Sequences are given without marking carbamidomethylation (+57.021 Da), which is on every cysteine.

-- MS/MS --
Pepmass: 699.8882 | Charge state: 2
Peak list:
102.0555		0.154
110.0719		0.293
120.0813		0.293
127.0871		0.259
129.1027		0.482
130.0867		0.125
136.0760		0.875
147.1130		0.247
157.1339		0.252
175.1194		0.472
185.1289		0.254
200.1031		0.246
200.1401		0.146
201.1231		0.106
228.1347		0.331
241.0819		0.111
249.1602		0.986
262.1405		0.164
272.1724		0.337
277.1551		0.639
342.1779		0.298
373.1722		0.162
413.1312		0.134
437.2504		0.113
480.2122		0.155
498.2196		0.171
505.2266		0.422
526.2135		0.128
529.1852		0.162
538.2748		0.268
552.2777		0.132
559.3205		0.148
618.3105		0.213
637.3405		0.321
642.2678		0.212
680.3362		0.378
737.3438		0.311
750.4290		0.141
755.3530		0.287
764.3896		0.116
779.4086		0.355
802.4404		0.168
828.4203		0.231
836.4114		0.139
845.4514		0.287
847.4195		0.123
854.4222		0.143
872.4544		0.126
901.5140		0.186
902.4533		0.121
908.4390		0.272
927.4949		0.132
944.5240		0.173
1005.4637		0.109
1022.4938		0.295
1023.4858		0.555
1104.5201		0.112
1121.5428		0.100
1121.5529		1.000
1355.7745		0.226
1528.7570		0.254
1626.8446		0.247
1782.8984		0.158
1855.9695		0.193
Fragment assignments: 175.12 = y(1), 200.14 = a(2), 228.13 = b(2), 342.18 = b(3), 437.25 = b(4)-H2O, 559.32 = y(5), 828.42 = y(7)-NH3, 845.45 = y(7), 927.49 = y(8)-NH3, 944.52 = y(8)
Sequence: LNNLVDK(+43.01)GLVDR
Est. probability: 0.40
Precursor neutral mass: 1397.762 Da

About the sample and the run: Source organism: Enterobacter cloacae. Sample details: strain: ATCC 23355; material: cell lysate; extract: streptavidin enrichment of click-labelled proteins. Protein cleavage by trypsin. The peptides were measured on Q Exactive Plus. Fragment peaks have been charge-reduced to 1+ wherever their charge could be determined.